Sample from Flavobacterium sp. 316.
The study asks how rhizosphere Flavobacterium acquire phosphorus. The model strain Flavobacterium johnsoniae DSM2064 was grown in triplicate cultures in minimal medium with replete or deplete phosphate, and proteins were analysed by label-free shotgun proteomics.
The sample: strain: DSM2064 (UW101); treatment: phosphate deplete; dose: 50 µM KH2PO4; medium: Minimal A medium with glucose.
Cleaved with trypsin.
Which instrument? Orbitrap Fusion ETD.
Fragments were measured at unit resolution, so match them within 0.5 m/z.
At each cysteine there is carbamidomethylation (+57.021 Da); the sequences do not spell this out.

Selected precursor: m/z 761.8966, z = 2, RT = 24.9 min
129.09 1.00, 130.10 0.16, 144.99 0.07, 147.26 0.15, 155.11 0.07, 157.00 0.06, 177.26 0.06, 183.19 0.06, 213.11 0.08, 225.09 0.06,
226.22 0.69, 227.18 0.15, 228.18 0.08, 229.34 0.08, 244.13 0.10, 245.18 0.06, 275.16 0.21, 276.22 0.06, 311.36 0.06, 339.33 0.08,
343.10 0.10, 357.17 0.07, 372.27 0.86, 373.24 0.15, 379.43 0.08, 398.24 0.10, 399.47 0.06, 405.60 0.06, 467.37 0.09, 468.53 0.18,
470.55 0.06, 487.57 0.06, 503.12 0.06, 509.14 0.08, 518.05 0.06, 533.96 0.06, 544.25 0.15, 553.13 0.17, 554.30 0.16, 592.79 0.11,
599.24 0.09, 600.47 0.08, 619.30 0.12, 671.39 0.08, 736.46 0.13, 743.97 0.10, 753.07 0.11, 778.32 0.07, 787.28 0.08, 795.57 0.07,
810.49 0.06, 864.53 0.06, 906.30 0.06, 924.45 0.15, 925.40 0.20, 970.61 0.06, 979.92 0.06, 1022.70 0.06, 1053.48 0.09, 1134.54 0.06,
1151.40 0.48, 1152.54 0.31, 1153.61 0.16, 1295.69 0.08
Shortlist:
* KVEIEHENGDPKK	almost certain
Modifications: none
Elemental formula: C65H107N19O23
Calculated monoisotopic mass: 1521.7787 Da
Mass error: -0.0 ppm
Matched intensity: 49%
Bond coverage: 9 of 12
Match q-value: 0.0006
Stretches of unproven order: K1-V2, E7-N8, G9-D10
Identified fragments: y1-H2O = 129.09; y1 = 147.26; y2 = 275.16; b3-H2O = 339.33; b3 = 357.17; y3 = 372.27; y3 iso1 = 373.24; y5 = 544.25; b5 = 599.24; b6 = 736.46; precursor-H2O^2 = 753.07; y7 = 787.28; y8-H2O = 906.30; y8 = 924.45; y9 = 1053.48; b10-NH3 = 1134.54; b10 = 1151.40; b10 iso1 = 1152.54; y11 = 1295.69